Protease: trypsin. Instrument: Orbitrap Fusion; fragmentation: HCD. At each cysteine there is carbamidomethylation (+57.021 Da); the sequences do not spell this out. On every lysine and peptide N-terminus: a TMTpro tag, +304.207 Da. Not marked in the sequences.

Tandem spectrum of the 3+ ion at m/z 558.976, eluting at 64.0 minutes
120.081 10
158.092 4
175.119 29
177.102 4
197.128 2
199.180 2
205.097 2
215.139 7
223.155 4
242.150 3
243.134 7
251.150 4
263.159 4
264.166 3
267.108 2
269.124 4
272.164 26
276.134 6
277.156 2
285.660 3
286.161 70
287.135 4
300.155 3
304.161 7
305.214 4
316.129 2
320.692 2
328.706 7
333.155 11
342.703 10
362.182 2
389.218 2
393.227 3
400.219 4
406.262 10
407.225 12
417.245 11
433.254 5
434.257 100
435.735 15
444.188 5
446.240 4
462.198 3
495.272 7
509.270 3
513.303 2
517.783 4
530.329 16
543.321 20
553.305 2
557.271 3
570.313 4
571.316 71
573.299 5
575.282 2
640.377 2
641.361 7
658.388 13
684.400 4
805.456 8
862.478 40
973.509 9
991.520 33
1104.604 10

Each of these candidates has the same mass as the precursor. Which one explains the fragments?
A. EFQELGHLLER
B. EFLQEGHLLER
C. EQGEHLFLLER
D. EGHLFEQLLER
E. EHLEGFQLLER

EHLEGFQLLER, option E. Matches among the b and y ions: 6 for A, 6 for B, 6 for C, 8 for D and 18 for E.

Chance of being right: 0.99
Peak labels:
ion	m/z
b1	434.257
b2	571.316
b2^2	286.161
y7	862.478
y8	991.520
y1	175.119
a2	543.321
y4	530.329
b5^2	435.735
y5	658.388
b4^2	407.225
y3	417.245
internal GFQ	333.155
y9	1104.604
a1	406.262
b3^2	342.703
immonium F	120.081
y8-H2O	973.509
y6	805.456
internal LE	243.134
y5-NH3	641.361
y2	304.161
internal LE-CO	215.139
internal FQ	276.134
b7^2	573.299
y2-NH3	287.135
intact tag	305.214
y3-NH3	400.219
internal GFQL	446.240
internal GF-CO	177.102
b3	684.400
internal HL	251.150
y1-NH3	158.092
internal HL-CO	223.155
internal LEG	300.155
b6^2	509.270
internal EGFQ	462.198
internal QL	242.150
y5-H2O	640.377
internal GF	205.097
y5-H2O^2	320.692
b2-H2O^2	277.156
y4-NH3	513.303
prec-NH3^3	553.305
internal FQL	389.218